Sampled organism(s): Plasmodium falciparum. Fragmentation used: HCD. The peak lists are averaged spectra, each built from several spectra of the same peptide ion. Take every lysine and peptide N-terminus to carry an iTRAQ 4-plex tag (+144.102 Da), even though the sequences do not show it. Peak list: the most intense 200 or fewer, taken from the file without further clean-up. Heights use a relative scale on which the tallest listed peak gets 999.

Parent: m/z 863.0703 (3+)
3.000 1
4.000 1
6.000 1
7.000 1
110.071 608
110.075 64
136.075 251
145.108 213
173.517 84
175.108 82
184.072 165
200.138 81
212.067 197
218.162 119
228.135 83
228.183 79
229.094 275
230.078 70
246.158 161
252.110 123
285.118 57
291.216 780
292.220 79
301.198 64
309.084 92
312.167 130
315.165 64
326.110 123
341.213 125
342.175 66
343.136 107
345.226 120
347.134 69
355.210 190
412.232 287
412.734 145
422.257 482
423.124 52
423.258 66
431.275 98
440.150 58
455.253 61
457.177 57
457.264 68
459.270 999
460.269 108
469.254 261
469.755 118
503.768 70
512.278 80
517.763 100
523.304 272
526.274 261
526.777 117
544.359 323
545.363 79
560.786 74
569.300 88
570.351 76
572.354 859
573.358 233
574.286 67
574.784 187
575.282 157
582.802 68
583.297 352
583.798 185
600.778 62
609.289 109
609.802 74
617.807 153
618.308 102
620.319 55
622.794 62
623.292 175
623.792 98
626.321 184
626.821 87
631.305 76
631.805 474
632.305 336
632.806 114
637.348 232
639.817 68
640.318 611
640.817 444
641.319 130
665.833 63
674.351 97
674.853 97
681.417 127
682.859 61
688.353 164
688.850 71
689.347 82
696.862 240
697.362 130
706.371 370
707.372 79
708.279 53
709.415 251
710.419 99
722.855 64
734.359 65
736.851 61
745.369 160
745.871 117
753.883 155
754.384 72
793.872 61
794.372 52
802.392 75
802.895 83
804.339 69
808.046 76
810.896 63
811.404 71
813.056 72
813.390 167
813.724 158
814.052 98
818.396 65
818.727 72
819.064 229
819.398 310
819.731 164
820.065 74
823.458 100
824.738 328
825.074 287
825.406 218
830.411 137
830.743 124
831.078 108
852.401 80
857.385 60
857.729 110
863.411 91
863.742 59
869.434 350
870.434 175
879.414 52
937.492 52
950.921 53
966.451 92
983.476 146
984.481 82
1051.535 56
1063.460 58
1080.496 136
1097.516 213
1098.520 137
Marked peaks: 291.216 is y1+, 422.257 is y2+, 523.304 is y3+, 637.348 is y4+, 804.339 is y5+, 246.158 is b1+, 345.226 is b2+, 459.270 is b3+, 572.354 is b4+, 709.415 is b5+, 355.210 is b5++, 823.458 is b6+, 412.232 is b6++, 937.492 is b7+, 469.254 is b7++, 1051.535 is b8+, 526.274 is b8++, 583.297 is b9++, 640.318 is b10++, 696.862 is b11++, 753.883 is b12++, 620.319 is y4-NH3+, 706.371 is y5-H3PO4+, 869.434 is y6-H3PO4+, 983.476 is y7-H3PO4+, 1097.516 is y8-H3PO4+, 517.763 is b8-NH3++, 574.286 is b9-H2O++, 574.784 is b9-NH3++, 631.805 is b10-NH3++, 688.353 is b11-NH3++, 745.369 is b12-NH3++, 802.392 is b13-NH3++, 218.162 is a1+, 431.275 is a3+, 544.359 is a4+, 681.417 is a5+, 830.411 is p-H3PO4+++, 200.138 is int(NI-CO), 228.135 is int(NI), 229.094 is int(NN), 252.110 is int(HN), 342.175 is int(NNL), 343.136 is int(NNN), 347.134 is int(NTM), 457.177 is int(NNNN), 110.071 is imm(H), 136.075 is imm(Y), 145.108 is cleaved tag, 292.220 is y1+ iso1, 412.734 is b6++ iso1, 423.258 is y2+ iso1, 460.269 is b3+ iso1, 469.755 is b7++ iso1, 526.777 is b8++ iso1, 545.363 is a4+ iso1, 573.358 is b4+ iso1, 575.282 is b9-NH3++ iso1, 583.798 is b9++ iso1, 632.305 is b10-NH3++ iso1, 632.806 is b10-NH3++ iso2, 640.817 is b10++ iso1, 641.319 is b10++ iso2, 688.850 is b11-NH3++ iso1, 689.347 is b11-NH3++ iso2, 697.362 is b11++ iso1, 707.372 is y5-H3PO4+ iso1, 710.419 is b5+ iso1, 745.871 is b12-NH3++ iso1, 754.384 is b12++ iso1, 802.895 is b13-NH3++ iso1, 830.743 is p-H3PO4+++ iso1, 831.078 is p-H3PO4+++ iso2, 870.434 is y6-H3PO4+ iso1, 984.481 is y7-H3PO4+ iso1, 1098.520 is y8-H3PO4+ iso1
Suggested sequence: TVNIHNNNNNLNNYS[+79.9663]NTMK
Match probability: 0.99
Mods: phosphorylation on S15 | Elemental formula: C98[13C]6H168N33[15N]2O38PS | Theoretical neutral mass: 2586.1890 Da | Backbone bonds with an ion: 17 of 18 | Protein's organism: Plasmodium falciparum | Residues the ladder does not order: N13-Y14